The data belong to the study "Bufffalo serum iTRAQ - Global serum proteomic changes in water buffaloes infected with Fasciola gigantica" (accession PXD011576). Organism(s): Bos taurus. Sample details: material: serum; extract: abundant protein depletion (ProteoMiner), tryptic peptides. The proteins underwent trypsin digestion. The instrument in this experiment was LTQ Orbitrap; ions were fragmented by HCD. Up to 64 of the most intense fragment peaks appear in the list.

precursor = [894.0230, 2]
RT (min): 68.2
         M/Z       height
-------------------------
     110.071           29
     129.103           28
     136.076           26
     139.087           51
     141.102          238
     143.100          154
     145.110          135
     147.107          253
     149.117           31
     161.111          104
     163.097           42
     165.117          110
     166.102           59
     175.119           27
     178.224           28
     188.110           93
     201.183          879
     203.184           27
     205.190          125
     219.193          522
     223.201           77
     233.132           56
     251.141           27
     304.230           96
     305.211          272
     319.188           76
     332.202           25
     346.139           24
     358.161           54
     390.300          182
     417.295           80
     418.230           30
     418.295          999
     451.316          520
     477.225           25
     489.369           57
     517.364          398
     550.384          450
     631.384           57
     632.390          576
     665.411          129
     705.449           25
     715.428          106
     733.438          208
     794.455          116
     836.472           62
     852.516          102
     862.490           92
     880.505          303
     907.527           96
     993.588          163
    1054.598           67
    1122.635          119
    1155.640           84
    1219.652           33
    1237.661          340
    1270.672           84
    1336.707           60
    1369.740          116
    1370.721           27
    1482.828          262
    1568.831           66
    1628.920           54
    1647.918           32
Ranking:
* [+304.2054]-LVDTFLEDVK[+304.2054] [high]
PTMs: an iTRAQ 8-plex tag on the N-terminus and an iTRAQ 8-plex tag on K10
Molecular formula: C68[13C]14H135N17[15N]2O24
Monoisotopic mass: 1786.0338 Da
Explained intensity: 58%
Bond coverage: 9 of 9
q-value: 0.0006
Protein match: Alpha-1-antiproteinase (SERPINA1, P34955)
Residues: 148-157
Species: Bos taurus
Measured neutral mass: 1786.031 Da
Peak identities: 305.211 whole tag, 358.161 internal LED, 390.300 a1, 418.295 b1, 451.316 y1, 489.369 a2, 517.364 b2, 550.384 y2, 632.390 b3, 665.411 y3, 715.428 b4-H2O, 733.438 b4, 794.455 y4, 852.516 a5, 862.490 b5-H2O, 880.505 b5, 907.527 y5, 993.588 b6, 1054.598 y6, 1122.635 b7, 1155.640 y7, 1219.652 b8-H2O, 1237.661 b8, 1270.672 y8, 1369.740 y9